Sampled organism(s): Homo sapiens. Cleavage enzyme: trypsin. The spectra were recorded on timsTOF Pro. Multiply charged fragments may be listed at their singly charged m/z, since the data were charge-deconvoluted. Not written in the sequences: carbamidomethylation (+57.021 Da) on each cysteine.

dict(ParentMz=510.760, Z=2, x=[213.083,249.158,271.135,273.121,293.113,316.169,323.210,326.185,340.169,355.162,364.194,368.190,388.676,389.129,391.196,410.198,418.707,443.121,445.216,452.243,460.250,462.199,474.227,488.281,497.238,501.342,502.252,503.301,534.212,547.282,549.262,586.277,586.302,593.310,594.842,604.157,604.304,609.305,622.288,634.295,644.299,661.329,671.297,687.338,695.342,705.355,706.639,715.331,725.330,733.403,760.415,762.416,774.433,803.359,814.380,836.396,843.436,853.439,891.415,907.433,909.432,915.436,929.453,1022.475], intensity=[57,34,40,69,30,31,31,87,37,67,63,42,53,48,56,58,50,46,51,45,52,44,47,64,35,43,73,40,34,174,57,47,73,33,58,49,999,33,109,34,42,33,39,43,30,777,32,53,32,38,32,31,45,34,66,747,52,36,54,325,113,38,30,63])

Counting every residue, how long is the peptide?
Peptide length = 10 residues.

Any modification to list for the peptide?
No.

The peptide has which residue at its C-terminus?
Arginine, written R.

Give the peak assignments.
460.250 (y(4)), 547.282 (y(5)), 604.304 (y(6)), 705.355 (y(7)), 836.396 (y(8)), 418.707 (y(8)^2), 907.433 (y(9)), 316.169 (b(3)), 273.121 (y(2)-17), 586.302 (y(6)-18), 687.338 (y(7)-18), 445.216 (y(9)-18^2), 502.252 (p-17^2)

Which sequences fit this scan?
LAMTGSGIDR (prob. 99%)

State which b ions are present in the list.
b3.